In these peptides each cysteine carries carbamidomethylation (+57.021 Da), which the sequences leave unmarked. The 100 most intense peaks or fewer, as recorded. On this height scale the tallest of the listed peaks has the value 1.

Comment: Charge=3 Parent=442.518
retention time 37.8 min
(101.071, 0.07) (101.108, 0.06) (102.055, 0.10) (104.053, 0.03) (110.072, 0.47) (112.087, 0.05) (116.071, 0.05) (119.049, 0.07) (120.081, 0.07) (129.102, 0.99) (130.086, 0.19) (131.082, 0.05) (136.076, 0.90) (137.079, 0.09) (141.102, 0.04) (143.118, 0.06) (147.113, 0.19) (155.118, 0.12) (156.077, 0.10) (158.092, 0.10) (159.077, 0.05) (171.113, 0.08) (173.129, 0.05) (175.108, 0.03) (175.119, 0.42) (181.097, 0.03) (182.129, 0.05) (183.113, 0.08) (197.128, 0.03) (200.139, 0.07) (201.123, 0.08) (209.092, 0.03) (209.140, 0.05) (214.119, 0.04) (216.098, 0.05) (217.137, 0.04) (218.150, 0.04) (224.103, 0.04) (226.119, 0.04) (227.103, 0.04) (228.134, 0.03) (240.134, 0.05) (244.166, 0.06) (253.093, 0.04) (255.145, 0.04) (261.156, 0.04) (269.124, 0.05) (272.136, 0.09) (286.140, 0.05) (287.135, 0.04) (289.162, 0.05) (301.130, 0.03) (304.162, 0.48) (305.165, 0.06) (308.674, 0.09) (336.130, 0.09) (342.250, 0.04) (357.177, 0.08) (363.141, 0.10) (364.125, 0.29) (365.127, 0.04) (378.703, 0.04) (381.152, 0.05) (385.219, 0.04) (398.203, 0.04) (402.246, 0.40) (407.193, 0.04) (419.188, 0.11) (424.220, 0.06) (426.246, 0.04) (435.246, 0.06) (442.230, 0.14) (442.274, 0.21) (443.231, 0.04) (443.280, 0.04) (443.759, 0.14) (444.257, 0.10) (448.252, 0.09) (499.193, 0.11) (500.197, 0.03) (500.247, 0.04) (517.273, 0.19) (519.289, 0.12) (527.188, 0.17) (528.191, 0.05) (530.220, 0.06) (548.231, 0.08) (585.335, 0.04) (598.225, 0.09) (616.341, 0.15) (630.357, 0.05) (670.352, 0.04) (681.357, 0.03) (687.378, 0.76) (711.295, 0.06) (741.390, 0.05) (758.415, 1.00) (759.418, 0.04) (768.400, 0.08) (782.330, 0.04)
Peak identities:
175.12,y1
304.16,y2
419.19,y3
548.23,y4
711.30,y5
782.33,y6
381.15,b3
158.09,y1-NH3
287.14,y2-NH3
530.22,y4-H2O
363.14,b3-H2O
364.13,b3-NH3
527.19,b4-NH3
598.23,b5-NH3
101.07,a1
216.10,a2
102.06,immonium E
110.07,immonium H
112.09,immonium R-NH3
136.08,immonium Y
137.08,immonium Y+i
305.17,y2+i
365.13,b3-NH3+i
528.19,b4-NH3+i
Likeliest peptide: QDHYAYEDER, very high, 99%
Chemical formula: C56H76N16O22
Bond coverage: 7 of 9
Order taken from the database: Q1-H3

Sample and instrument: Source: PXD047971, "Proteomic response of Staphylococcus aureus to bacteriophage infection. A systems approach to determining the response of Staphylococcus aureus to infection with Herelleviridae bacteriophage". The material is from Staphylococcus aureus. The sample was digested using trypsin. The instrument used was Q Exactive HF.